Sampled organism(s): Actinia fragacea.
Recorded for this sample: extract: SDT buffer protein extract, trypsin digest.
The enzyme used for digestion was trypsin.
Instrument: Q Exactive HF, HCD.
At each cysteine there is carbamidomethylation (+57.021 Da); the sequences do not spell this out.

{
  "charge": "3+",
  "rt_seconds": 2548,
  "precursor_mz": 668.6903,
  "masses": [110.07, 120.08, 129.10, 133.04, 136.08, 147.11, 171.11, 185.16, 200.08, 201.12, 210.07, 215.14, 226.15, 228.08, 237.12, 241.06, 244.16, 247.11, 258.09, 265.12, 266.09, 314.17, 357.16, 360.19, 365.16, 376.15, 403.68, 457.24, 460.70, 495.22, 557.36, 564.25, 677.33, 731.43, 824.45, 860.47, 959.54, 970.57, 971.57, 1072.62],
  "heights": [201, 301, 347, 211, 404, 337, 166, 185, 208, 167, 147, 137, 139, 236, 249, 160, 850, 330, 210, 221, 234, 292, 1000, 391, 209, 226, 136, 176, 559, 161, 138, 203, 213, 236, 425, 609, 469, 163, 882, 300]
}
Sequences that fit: {"CPVPAGSHNLPTTTITLPK": 0.90}
Mods: only the fixed ones
Elemental formula: C88H146N24O27S
Error: -1.0 ppm
Share of listed intensity explained: 46%
Cleavages seen: 7 of 18
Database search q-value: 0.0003
From protein: Ganglioside GM2 activator-like (LOC116307943, A0A6P8J8N3)
Position in protein: 117-135
Measured neutral mass: 2003.049 Da
Assigned peaks: 357.16 [b(3)], 971.57 [y(9)], 244.16 [y(2)], 460.70 [b(9)^2+], 824.45 [y(16)^2+], 129.10 [y(1)-H2O], 147.11 [y(1)], 133.04 [a(1)], 258.09 [b(2)], 564.25 [int PAGSHN], 110.07 [imm H], 226.15 [y(2)-H2O], 215.14 [int TI], 403.68 [b(8)^2+]